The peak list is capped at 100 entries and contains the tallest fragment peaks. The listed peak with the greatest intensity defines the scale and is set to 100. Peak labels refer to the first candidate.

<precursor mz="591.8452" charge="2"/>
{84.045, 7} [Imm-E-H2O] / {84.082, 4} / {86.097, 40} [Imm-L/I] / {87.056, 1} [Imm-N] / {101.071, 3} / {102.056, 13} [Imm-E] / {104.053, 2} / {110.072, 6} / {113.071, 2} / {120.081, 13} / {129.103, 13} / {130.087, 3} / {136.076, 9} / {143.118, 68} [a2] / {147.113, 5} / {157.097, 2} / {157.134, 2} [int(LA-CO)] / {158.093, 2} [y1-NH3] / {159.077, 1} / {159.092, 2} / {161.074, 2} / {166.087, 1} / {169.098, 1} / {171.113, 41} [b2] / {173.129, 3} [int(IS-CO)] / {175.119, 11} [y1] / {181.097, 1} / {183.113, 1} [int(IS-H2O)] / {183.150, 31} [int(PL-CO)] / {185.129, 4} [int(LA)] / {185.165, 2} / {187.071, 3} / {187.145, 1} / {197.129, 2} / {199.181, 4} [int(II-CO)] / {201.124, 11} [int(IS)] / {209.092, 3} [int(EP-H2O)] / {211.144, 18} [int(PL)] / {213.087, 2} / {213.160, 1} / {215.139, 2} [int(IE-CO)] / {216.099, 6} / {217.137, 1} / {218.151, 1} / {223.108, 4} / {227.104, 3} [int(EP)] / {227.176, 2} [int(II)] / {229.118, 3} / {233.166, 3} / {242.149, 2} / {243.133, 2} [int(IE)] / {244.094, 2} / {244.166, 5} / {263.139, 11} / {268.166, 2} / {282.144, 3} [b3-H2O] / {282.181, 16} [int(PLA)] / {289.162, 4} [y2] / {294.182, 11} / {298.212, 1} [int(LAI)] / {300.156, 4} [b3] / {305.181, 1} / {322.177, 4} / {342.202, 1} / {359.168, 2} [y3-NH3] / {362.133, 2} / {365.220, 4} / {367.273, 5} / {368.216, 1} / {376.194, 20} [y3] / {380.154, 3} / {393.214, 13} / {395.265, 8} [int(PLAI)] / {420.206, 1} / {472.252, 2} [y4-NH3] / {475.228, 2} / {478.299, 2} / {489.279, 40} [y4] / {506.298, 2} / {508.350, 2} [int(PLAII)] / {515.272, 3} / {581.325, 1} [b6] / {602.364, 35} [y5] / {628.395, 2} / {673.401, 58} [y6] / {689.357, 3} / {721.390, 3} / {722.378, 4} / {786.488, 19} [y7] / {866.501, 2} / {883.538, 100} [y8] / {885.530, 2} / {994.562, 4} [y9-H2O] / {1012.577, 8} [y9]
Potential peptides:
- GIEPLAIISNR, 99%
Chemical formula: C52H91N15O16
Calculated mass: 1181.6768 Da
Error: -0.8 ppm
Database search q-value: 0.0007
Protein match: Uncharacterized protein (SMACR_00736, A0A8S9A4V8)
Protein's organism: Sordaria macrospora
Observed mass: 1181.676 Da

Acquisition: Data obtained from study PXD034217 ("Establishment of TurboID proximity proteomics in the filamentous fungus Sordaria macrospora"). Sample: Sordaria macrospora. Sample conditions: material: mycelium; medium: Sordaria Westergaard's medium with 50 nM biotin and 40 mg/L arginine; time: 4 days growth; treatment: biotin boost 10 µM, 30 min; extract: biotin affinity purification (Strep-Tactin). Protein digestion was performed with trypsin. Instrument: Q Exactive HF. The peak lists were processed by MaxQuant, which moves fragments of known charge to their 1+ m/z.